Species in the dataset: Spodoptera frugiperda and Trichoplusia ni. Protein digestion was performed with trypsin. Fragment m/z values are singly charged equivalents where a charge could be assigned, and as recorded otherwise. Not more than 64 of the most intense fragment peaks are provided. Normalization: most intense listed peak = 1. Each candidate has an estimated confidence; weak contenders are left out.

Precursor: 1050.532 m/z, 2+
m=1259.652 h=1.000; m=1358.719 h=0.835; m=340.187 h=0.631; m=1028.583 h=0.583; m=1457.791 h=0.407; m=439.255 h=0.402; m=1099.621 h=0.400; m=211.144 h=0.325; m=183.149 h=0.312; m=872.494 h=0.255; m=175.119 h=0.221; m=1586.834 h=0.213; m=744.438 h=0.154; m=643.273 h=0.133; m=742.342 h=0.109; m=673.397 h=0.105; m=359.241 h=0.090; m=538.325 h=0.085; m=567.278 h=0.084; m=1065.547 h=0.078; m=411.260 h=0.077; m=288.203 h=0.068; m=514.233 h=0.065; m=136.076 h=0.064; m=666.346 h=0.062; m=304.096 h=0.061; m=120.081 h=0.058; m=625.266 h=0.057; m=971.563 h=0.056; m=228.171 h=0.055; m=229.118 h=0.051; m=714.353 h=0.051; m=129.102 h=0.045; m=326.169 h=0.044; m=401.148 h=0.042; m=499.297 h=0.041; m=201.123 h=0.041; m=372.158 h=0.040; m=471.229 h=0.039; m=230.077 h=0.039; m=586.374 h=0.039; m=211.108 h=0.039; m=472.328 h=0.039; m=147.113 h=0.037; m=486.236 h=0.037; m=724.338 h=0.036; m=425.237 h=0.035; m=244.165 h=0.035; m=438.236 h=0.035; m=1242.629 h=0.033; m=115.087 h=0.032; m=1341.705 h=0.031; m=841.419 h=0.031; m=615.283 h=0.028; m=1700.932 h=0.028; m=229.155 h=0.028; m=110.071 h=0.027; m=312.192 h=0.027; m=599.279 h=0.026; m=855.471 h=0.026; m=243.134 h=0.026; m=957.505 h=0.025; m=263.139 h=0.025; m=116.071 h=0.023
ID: N[+0.9840]GMPLEVVC[+57.0215]AGVQASNLALR
Conf.: confident, 98%
Alternative assignments: none
Mods: deamidation on N1 and carbamidomethylation on C9
Elemental formula: C88H150N26O29S2
Monoisotopic mass: 2099.0503 Da
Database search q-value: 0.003
Precursor neutral mass: 2099.049 Da
Peak labels: 175.119 y_1+, 183.149 internal-PL-CO, 201.123 internal-EV-CO, 211.108 internal-EV-H2O, 211.144 internal-PL, 229.118 internal-EV, 243.134 internal-LE, 288.203 y_2+, 304.096 b_3+, 340.187 internal-PLE, 359.241 y_3+, 401.148 b_4+, 439.255 internal-PLEV, 471.229 internal-MPLE, 472.328 y_4+, 486.236 a_5+, 514.233 b_5+, 538.325 internal-PLEVV, 615.283 a_6+, 625.266 b_6-H2O+, 643.273 b_6+, 673.397 y_6+, 714.353 a_7+, 724.338 b_7-H2O+, 742.342 b_7+, 744.438 y_7+, 841.419 b_8+, 855.471 y_8-NH3+, 872.494 y_8+, 971.563 y_9+, 1028.583 y_10+, 1099.621 y_11+, 1242.629 y_12-NH3+, 1259.652 y_12+, 1341.705 y_13-NH3+, 1358.719 y_13+, 1457.791 y_14+, 1586.834 y_15+